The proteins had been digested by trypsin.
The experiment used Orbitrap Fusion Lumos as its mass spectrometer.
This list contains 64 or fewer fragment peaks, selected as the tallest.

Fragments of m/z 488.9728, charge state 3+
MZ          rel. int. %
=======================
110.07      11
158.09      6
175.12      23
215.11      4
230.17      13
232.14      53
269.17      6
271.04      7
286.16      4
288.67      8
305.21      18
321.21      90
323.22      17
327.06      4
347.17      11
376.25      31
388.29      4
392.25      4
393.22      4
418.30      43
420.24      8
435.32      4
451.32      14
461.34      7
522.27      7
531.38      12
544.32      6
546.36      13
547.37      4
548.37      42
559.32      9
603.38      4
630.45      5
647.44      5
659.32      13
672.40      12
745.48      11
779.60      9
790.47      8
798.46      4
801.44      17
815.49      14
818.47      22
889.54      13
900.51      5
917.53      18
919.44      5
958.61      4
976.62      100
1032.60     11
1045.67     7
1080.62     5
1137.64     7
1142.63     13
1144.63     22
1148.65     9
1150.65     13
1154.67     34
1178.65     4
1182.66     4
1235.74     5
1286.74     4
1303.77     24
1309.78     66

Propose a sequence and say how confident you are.
  [TMTpro]-DRLEVPK[TMTpro] - secure

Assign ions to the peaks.
451.32 -> y_1; 548.37 -> y_2; 647.44 -> y_3; 1045.67 -> y_6; 420.24 -> b_1; 288.67 -> b_2^2; 818.47 -> b_4; 917.53 -> b_5; 559.32 -> b_2-NH3; 672.40 -> b_3-NH3; 801.44 -> b_4-NH3; 900.51 -> b_5-NH3; 392.25 -> a_1; 790.47 -> a_4; 889.54 -> a_5; 305.21 -> cleaved tag

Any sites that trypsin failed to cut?
1 in total, after R2.

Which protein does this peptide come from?
Microtubule cross-linking factor 3 (Mtcl3, Q6NZL0), residues 888 to 894 (other genes whose proteins hold it: 1).

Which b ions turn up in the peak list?
b1, b2, b4 and b5.

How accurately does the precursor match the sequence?
Computed m/z 488.9725, giving +0.6 ppm error.